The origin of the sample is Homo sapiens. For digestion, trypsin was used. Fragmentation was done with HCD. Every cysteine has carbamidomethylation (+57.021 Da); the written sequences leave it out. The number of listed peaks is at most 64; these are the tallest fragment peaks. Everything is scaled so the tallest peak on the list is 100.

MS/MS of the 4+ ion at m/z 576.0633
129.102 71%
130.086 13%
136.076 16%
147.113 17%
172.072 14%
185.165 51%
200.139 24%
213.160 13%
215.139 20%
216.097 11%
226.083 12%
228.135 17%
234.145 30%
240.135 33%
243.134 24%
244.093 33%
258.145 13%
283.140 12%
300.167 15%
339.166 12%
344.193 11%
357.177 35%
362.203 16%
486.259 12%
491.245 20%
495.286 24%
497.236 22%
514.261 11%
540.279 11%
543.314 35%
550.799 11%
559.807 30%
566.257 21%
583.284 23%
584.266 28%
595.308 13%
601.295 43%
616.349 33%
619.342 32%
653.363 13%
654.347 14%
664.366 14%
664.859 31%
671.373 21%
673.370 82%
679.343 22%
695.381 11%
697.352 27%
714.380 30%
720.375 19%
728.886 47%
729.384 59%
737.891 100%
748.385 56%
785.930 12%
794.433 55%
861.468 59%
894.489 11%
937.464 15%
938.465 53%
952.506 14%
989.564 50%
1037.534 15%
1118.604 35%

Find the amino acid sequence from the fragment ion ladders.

Neutral precursor mass: 2300.224 Da, from m/z 576.0633 at charge 4+.

y ions: C-terminus first, starting mass water plus a proton (19.018):
y1 147.113: +128.095 = K
y2 234.145: +87.032 = S
y3 362.203: +128.058 = Q
y4 491.245: +129.042 = E
y5 619.342: +128.097 = K
y6 748.385: +129.043 = E
y7 861.468: +113.083 = L/I
y8 989.564: +128.096 = K
y9 1118.604: +129.040 = E
Remainder from the last y ion to MH+: 1182.63 = residues not identified by this step

Take a proton (1.007) as the start and read the b series from the N-terminus:
b 172.072: +171.065 = a gap that fits G + N (order open)
b 300.167: +128.095 = K
b 514.261: +214.094 = a gap that fits D + V (order open)
b 601.295: +87.034 = S
b 714.380: +113.085 = L/I

Between the cleavages of b 714.380 and y 1118.604, by the precursor mass: 469.25 = residues not identified by this step

Sequence with mass gaps: {171.065}K{214.094}SL{469.25}EKLEKEQSK. L is written for L/I.

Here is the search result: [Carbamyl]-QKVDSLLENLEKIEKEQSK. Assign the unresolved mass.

[Carbamyl]-Q accounts for the 171.065 gap (calc. 171.064).
VD accounts for the 214.094 gap (calc. 214.095).
LENL accounts for the 469.25 gap (calc. 469.254).
Its calculated mass is 2300.222 Da, and the precursor gives 2300.224.

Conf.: 99%
Fragment annotation:
m/z 129.102: y1-H2O
m/z 130.086: y1-NH3
m/z 147.113: y1
m/z 172.072: b1
m/z 200.139: int. NL-CO
m/z 215.139: int. LE-CO
m/z 216.097: int. QS
m/z 226.083: int. EN-H2O
m/z 228.135: int. NL
m/z 234.145: y2
m/z 240.135: int. EK-H2O
m/z 243.134: int. LE
m/z 244.093: int. EN
m/z 258.145: int. EK
m/z 283.140: b2-NH3
m/z 300.167: b2
m/z 339.166: int. LEN-H2O
m/z 344.193: y3-H2O
m/z 357.177: int. LEN
m/z 362.203: y3
m/z 491.245: y4
m/z 495.286: y8++
m/z 497.236: b4-NH3
m/z 514.261: b4
m/z 550.799: y9-H2O++
m/z 559.807: y9++
m/z 583.284: b5-H2O
m/z 584.266: b5-NH3
m/z 601.295: b5
m/z 616.349: y10++
m/z 619.342: y5
m/z 664.366: y11-H2O++
m/z 664.859: y11-NH3++
m/z 673.370: y11++
m/z 697.352: b6-NH3
m/z 714.380: b6
m/z 728.886: y12-H2O++
m/z 729.384: y12-NH3++
m/z 737.891: y12++
m/z 748.385: y6
m/z 794.433: y13++
m/z 861.468: y7
m/z 894.489: y15++
m/z 989.564: y8
m/z 1118.604: y9